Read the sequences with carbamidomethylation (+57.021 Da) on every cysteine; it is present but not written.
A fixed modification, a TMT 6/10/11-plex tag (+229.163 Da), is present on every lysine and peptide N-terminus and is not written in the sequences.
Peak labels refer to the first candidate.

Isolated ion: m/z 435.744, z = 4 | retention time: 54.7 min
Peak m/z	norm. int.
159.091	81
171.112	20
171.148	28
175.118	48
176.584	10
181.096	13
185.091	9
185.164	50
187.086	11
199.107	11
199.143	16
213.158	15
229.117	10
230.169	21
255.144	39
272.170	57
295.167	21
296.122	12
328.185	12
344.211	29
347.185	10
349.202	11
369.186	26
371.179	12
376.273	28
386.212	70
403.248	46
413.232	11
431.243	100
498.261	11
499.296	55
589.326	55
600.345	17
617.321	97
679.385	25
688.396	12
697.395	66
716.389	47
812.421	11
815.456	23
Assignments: 175.12 is y1, 272.17 is y2, 386.21 is y3, 499.30 is y4, 600.35 is y5, 697.40 is y6, 349.20 is y6^2, 812.42 is y7, 328.19 is y11^4, 344.21 is b2, 431.24 is b3, 617.32 is b4, 716.39 is b5, 815.46 is b6, 255.14 is y2-NH3, 369.19 is y3-NH3, 679.39 is y6-H2O, 413.23 is b3-H2O, 403.25 is a3, 589.33 is a4, 688.40 is a5, 171.11 is PT-CO internal, 171.15 is VV-CO internal, 181.10 is PT-H2O internal, 185.16 is VI-CO internal, 199.11 is PT internal, 199.14 is VV internal, 213.16 is VI internal, 229.12 is ID internal, 159.09 is immonium W, 230.17 is whole tag
Putative IDs: {"GGSWVVIDPTINPR": 0.99}
Calculated monoisotopic mass: 1738.9569 Da | Bonds covered: 12 of 13 | From protein: Acetyl-CoA carboxylase 1 (Acaca, Q5SWU9) | Protein's organism: Mus musculus | Precursor neutral mass: 1738.947 Da

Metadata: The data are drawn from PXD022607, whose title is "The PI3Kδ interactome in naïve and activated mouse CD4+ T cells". In terms of species, the sample is from Mus musculus. Digestion of the proteins employed trypsin. Fragment spectra were generated by HCD and measured on Q Exactive Plus.